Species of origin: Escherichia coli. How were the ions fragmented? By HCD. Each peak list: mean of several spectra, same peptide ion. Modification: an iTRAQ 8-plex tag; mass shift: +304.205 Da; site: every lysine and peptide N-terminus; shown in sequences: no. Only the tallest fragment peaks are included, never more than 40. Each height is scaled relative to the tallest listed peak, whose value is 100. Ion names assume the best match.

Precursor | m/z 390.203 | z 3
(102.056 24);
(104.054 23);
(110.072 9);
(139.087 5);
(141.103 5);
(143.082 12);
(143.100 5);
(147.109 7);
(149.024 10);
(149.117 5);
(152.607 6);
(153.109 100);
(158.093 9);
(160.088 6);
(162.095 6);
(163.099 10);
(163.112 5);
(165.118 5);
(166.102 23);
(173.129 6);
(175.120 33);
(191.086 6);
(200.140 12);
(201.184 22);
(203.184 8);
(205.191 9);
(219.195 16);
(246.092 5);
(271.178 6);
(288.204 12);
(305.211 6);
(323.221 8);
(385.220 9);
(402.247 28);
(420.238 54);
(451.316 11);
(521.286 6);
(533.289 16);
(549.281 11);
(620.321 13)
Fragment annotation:
* 420.238 = b1
* 175.120 = y1
* 402.247 = y3
* 102.056 = Imm-E
* 104.054 = Imm-M
* 533.289 = y4
* 620.321 = y5
* 288.204 = y2
* 549.281 = b2
* 385.220 = y3-NH3
* 158.093 = y1-NH3
* 271.178 = y2-NH3
* 305.211 = tag ion
* 521.286 = a2
Candidate: DESMNIR - confident, 99%
Mods: only the fixed ones
Theoretical neutral mass: 1167.5861 Da
Matched intensity: 44%
Cleavages seen: 6 of 6
Protein match: NADH-quinone oxidoreductase subunit F (nuoF, P31979)
Position in protein: 79-85